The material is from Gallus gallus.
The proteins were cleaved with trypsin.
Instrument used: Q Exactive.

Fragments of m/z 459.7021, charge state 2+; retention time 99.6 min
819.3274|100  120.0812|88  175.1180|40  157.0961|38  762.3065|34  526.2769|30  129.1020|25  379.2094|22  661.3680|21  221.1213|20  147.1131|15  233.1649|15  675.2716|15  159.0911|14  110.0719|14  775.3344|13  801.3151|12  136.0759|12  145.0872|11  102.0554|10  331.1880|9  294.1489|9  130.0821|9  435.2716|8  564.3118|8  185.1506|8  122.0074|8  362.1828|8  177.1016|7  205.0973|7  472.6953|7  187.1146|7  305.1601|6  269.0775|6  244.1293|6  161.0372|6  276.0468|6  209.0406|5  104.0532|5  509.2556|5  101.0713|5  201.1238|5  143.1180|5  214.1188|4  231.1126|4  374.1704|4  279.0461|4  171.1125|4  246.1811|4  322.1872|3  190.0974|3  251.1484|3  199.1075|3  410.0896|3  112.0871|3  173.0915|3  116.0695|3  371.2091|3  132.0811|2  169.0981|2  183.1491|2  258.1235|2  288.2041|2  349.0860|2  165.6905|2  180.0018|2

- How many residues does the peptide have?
  Length: 8 residues.

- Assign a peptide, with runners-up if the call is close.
  VGSC[+45.9877]FGFR
Posterior probability: 99%

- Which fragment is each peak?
  - y_1, 175.1180
- y_2, 322.1872
- y_3, 379.2094
- y_4, 526.2769
- y_5, 675.2716
- y_6, 762.3065
- y_7, 819.3274
- b_2, 157.0961
- b_3, 244.1293
- y_2-NH3, 305.1601
- y_3-NH3, 362.1828
- y_4-NH3, 509.2556
- y_7-H2O, 801.3151
- a_2, 129.1020
- internal-FG-CO, 177.1016
- internal-FG, 205.0973
- immonium R-NH3, 112.0871
- immonium F, 120.0812

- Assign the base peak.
  At m/z 819.3274 the ion is y_7, which denotes the last 7 residues (GSCFGFR), charge 1+.

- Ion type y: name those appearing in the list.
  y1, y2, y3, y4, y5, y6 and y7.

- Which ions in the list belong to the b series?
  b2 and b3.